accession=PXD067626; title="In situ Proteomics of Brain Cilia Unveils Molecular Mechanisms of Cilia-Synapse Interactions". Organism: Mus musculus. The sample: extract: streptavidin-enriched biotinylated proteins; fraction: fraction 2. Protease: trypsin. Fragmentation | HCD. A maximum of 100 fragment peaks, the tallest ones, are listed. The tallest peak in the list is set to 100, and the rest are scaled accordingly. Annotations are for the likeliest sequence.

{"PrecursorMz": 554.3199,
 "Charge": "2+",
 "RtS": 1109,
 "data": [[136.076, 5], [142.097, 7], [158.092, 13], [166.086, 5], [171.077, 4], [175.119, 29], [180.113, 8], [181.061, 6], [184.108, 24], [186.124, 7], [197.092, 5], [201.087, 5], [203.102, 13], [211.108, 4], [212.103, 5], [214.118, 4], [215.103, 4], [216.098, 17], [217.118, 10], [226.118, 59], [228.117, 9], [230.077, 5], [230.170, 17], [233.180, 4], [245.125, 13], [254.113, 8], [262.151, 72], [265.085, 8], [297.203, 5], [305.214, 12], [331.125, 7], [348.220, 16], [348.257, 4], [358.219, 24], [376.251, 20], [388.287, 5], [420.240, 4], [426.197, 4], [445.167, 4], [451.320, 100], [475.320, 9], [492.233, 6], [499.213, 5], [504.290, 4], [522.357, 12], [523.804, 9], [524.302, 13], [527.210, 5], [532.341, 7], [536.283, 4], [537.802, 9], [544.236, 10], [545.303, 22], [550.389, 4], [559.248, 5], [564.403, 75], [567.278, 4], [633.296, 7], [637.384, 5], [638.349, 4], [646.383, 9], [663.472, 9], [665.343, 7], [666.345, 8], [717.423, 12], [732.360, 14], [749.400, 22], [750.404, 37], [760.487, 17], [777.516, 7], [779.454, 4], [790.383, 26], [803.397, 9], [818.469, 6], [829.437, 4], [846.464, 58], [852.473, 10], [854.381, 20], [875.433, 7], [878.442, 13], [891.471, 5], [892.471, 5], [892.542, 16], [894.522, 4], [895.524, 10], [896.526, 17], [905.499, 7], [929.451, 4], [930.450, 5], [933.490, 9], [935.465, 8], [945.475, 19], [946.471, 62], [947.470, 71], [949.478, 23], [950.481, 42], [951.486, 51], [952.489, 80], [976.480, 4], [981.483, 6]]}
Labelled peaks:
ion	m/z
y1 +K[TMTpro]	451.320
y2 +I	564.403
y3 +V	663.472
y4 +N	777.516
y5 +D	892.542
b2 +SQ	216.098
b3 +D	331.125
b4 +N	445.167
b5 +V	544.236
y4-NH3	760.487
b5-NH3	527.210
tag ion	305.214
ID: SQDNVIK[TMTpro]
Chance of being right: 95%
Modified residues: a TMTpro tag on K7
Chemical formula: C41[13C]7H83N11[15N]2O16
Theoretical neutral mass: 1106.6256 Da
Backbone bonds with an ion: 5 of 6
Neutral mass: 1106.625 Da
Order not fixed by the main ion series: S1-Q2